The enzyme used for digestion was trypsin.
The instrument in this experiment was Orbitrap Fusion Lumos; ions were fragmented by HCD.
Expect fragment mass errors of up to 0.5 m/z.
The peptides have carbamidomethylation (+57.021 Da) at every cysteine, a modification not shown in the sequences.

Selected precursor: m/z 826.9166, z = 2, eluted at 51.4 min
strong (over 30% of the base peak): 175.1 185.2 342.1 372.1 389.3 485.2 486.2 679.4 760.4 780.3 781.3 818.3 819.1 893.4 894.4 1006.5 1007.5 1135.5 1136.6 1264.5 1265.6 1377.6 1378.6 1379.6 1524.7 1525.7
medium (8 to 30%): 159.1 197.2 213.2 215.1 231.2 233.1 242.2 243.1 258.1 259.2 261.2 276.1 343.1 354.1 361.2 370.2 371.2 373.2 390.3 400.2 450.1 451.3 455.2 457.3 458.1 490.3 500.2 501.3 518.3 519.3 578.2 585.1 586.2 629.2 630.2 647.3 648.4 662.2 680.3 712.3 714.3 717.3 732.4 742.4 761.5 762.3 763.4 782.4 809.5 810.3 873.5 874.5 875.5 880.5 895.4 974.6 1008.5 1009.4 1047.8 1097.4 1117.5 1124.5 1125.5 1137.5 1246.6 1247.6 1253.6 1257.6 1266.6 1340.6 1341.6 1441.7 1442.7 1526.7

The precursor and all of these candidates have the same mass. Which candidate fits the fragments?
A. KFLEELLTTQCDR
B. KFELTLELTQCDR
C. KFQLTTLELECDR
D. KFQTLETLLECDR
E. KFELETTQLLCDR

Which one? A, KFLEELLTTQCDR. Counting the matched b and y ions gives 19 for A, 11 for B, 7 for C, 6 for D and 9 for E.

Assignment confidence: very strong, 99%
Annotation: 780.3: y6 | 893.4: y7 | 1264.5: y10 | 1377.6: y11 | 1135.5: y9 | 1006.5: y8 | 1136.6: y9 isotope | 175.1: y1 | 894.4: y7 isotope | 1007.5: y8 isotope | 781.3: y6 isotope | 818.3: p-H2O 2+ | 679.4: y5 | 1524.7: y12 | 389.3: b3 | 760.4: b6 | 873.5: b7 | 371.2: b3-H2O | 276.1: b2 | 259.2: b2-NH3 | 258.1: b2-H2O | 874.5: b7 isotope | 578.2: y4 | 742.4: b6-H2O | 501.3: b4-NH3 | 490.3: a4 | 518.3: b4 | 450.1: y3 | 761.5: b6 isotope | 647.3: b5 | 680.3: y5 isotope | 1117.5: y9-H2O | 974.6: b8 | 732.4: a6 | 361.2: a3 | 500.2: b4-H2O | 1246.6: y10-H2O